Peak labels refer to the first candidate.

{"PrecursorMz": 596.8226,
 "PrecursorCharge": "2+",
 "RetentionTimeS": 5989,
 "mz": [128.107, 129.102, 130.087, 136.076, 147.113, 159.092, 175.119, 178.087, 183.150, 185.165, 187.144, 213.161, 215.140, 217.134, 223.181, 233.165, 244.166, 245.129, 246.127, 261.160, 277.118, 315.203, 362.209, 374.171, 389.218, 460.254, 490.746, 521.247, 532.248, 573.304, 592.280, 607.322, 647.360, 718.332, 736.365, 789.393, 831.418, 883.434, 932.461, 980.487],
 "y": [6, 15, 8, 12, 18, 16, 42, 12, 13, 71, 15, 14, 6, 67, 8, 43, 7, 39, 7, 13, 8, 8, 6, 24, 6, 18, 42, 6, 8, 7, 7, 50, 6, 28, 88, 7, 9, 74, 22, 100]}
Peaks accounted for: y1 +R 175.119; y3 +VD 389.218; y4 +A 460.254; y5 +F 607.322; y6 +E 736.365; y7 +F 883.434; y8 +P 980.487; y8^2+ 490.746; b2 +VI 213.161; a2 185.165; int. PF-CO 217.134; int. PF 245.129; int. FE 277.118; int. PFE 374.171; int. PFEFA 592.280
Possible peptides:
- VIPFEFAVDR - 0.99
Modified residues: none
Mass error: +1.5 ppm
Cleavages seen: 7 of 9
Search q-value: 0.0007
Observed mass: 1191.631 Da
Stretches of unproven order: V1-I2, V8-D9

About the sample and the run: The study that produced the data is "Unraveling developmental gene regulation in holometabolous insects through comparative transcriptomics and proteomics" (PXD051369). The biological source of the sample is Bombyx mori. Digestion enzyme: trypsin. Recorded with HCD fragmentation (instrument: Orbitrap Exploris 480).